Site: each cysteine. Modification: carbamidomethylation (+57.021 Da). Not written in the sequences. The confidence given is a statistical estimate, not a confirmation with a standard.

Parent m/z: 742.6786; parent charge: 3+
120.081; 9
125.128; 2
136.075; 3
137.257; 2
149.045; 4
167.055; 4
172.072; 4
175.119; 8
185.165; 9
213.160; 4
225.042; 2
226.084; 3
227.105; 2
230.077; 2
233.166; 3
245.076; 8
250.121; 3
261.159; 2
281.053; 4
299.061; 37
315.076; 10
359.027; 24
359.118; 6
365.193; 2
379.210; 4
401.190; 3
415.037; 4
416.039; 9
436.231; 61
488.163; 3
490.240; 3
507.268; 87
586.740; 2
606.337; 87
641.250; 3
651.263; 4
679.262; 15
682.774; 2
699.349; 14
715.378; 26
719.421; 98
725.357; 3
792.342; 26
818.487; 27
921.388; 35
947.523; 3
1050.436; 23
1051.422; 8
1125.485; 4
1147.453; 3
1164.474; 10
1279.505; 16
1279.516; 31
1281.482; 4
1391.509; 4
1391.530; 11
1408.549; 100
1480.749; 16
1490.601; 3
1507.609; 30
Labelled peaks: b12 1408.549 | y7 719.421 | y5 507.268 | y6 606.337 | y4 436.231 | b8 921.388 | b13 1507.609 | y8 818.487 | b7 792.342 | b9 1050.436 | b11 1279.505 | b6 679.262 | b3 315.076 | b10 1164.474 | immonium F 120.081 | internal VL-28 185.165 | y1 175.119 | internal DE 245.076 | internal END 359.118 | a6 651.263 | y3 379.210 | b12-17 1391.509 | internal VL 213.160 | b10-17 1147.453 | y9 947.523 | y5-17 490.240 | internal EEND 488.163 | internal ND 230.077 | internal LNH 365.193
Suggested sequence: D[-18.0106]GCLNHIEENDEVLVAGFGR, strong
Mods: dehydration on D1; Elemental formula: C94H144N28O33S; Monoisotopic mass: 2225.0171 Da; Matched intensity: 74%; Backbone bonds with an ion: 14 of 19; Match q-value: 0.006; Measured neutral mass: 2225.014 Da; Stretches of unproven order: D1-C3, L4-H6, F18-G19

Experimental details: The study's record names Spodoptera frugiperda and Trichoplusia ni. Sample details: strain: High Five; material: cells; extract: tryptic peptides, high pH reversed-phase prefractionated; method: MaxQuant Andromeda peak list, HCD FTMS. Protein cleavage by trypsin. Note that fragments of known charge are reported as if singly charged.